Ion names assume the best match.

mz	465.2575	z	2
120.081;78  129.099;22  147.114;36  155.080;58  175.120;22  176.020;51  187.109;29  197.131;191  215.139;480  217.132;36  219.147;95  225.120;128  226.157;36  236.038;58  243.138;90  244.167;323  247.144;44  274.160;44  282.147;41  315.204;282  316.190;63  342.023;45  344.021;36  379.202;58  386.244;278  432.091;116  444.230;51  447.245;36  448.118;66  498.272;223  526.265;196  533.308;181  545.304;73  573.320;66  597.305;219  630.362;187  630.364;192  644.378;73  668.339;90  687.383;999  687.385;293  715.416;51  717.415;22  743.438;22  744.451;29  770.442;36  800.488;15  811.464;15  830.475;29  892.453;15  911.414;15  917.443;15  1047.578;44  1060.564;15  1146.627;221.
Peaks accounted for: 120.081 = immonium F | 147.114 = y1 | 155.080 = GP internal | 215.139 = a2 | 225.120 = b2-H2O | 226.157 = y2-H2O | 243.138 = b2 | 244.167 = y2 | 282.147 = b3-H2O | 315.204 = y3 | 379.202 = b4-H2O | 386.244 = y4 | 526.265 = b5-H2O | 533.308 = y5 | 597.305 = b6-H2O | 630.362 = y6 | 668.339 = b7-H2O | 687.383 = y7
Peptide call: EIGPFAAPK (prob. 99%)
Elemental formula: C44H68N10O12 | Calculated monoisotopic mass: 928.5018 Da | Precursor error: -1.5 ppm | Explained intensity: 60% | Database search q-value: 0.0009 | Residues the ladder does not order: E1-I2

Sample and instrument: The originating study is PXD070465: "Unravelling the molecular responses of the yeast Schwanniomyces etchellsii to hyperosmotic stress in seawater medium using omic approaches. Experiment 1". The sample: organism: Schwanniomyces etchellsii; strain: CECT 11406; material: yeast cells. The proteins were cleaved with trypsin. Measurements were performed with TripleTOF 6600+ as the instrument.